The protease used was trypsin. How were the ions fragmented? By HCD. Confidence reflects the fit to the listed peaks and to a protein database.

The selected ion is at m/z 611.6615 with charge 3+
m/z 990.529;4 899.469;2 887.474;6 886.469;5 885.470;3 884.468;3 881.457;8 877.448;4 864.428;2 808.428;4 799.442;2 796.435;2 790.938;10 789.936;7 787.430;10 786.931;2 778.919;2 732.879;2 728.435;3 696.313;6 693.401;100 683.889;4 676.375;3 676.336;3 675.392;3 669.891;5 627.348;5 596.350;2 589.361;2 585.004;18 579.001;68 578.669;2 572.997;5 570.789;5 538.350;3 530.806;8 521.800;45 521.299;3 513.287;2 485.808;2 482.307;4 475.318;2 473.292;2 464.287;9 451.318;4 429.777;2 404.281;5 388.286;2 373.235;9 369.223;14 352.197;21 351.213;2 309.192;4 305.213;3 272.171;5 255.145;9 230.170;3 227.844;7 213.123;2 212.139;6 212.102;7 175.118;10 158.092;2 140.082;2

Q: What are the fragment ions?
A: y1 (175.118), y2 (272.171), y3 (369.223), y4 (482.307), y5 (596.350), y6 (693.401), y7 (808.428), b1 (404.281), b2 (475.318), b3 (589.361), b4 2+ (373.235), b5 2+ (429.777), b7 2+ (570.789), b9 2+ (676.336), b10 2+ (732.879), y1-NH3 (158.092), y2-NH3 (255.145), y3-H2O (351.213), y3-NH3 (352.197), y6-NH3 (676.375), y8-H3PO4 (877.448), y9-H3PO4 (990.529), b4-NH3 (728.435), b6-H3PO4 2+ (464.287), b7-H3PO4 2+ (521.800), b9-H3PO4 2+ (627.348), b10-H3PO4 2+ (683.889), parent-H3PO4 3+ (579.001), int(PN) (212.102), whole tag (305.213)

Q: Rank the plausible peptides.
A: (tmtpro)-VANRIS(ph)DPNLPPR [99%]

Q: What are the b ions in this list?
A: b1, b2, b3, b4, b5, b7, b9 and b10.

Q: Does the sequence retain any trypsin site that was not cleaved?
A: 1 skipped, after R4.

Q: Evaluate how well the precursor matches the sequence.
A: The mass error is -0.2 ppm, as the calculated m/z is 611.6616.

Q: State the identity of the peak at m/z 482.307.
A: At m/z 482.307: y4, corresponding to the last 4 residues (LPPR), charge 1+.